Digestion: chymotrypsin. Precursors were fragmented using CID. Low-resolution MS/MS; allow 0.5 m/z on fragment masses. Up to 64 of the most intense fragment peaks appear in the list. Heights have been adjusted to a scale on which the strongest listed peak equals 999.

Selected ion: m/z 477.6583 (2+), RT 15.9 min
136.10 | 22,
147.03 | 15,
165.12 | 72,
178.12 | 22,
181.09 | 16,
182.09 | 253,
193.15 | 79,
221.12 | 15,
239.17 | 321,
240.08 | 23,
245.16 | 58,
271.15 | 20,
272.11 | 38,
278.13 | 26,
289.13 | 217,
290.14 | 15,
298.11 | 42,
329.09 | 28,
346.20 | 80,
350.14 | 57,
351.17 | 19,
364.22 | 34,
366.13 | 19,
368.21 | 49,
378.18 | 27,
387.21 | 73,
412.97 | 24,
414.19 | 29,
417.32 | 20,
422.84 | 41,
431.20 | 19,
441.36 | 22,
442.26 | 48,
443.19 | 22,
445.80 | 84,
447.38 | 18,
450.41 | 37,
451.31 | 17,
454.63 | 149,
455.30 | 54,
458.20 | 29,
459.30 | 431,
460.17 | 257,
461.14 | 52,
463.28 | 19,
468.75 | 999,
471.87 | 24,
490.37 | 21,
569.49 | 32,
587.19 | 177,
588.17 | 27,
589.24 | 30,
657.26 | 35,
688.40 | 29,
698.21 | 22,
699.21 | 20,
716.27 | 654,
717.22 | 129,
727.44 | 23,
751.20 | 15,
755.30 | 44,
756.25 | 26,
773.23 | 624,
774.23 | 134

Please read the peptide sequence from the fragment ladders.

The precursor has m/z 477.6583 and charge 2+, which gives a neutral mass of 953.302 Da.

y series read C-terminus first; origin at water plus a proton (19.018):
y1 182.09: +163.07 = Y
y2 239.17: +57.08 = G
y3 368.21: +129.04 = E
y5 657.26: +289.05 = a gap, perhaps C(+57.02) + E
From the end of the y ladder to the whole peptide (MH+): 297.05 = a gap, perhaps C(+57.02) + H

b series (read from the N-terminus; start 1.007, a proton):
b2 298.11: +297.10 = a gap, perhaps C(+57.02) + H
b3 458.20: +160.09 = C(+57.02)
b4 587.19: +128.99 = E
b5 716.27: +129.08 = E
b6 773.23: +56.96 = G
Delta mass, final b ion to full peptide (MH+ minus water): 163.07 = Y

These steps get as far as <297.10>C[Carbamidomethyl]EEGY, leaving the gaps open.

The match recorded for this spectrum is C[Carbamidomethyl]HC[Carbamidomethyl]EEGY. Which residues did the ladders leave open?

C[Carbamidomethyl]H accounts for the 297.10 gap (calc. 297.090).
Its calculated mass is 953.301 Da, and the precursor gives 953.302.

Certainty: 0.99
Explained peaks: 136.10 imm(Y), 182.09 y1, 221.12 y2-H2O, 239.17 y2, 298.11 b2, 350.14 y3-H2O, 351.17 y3-H2O isotope, 368.21 y3, 458.20 b3, 468.75 p-H2O^2+, 587.19 b4, 588.17 b4 isotope, 657.26 y5, 698.21 b5-H2O, 716.27 b5, 717.22 b5 isotope, 755.30 b6-H2O, 756.25 b6-H2O isotope, 773.23 b6, 774.23 b6 isotope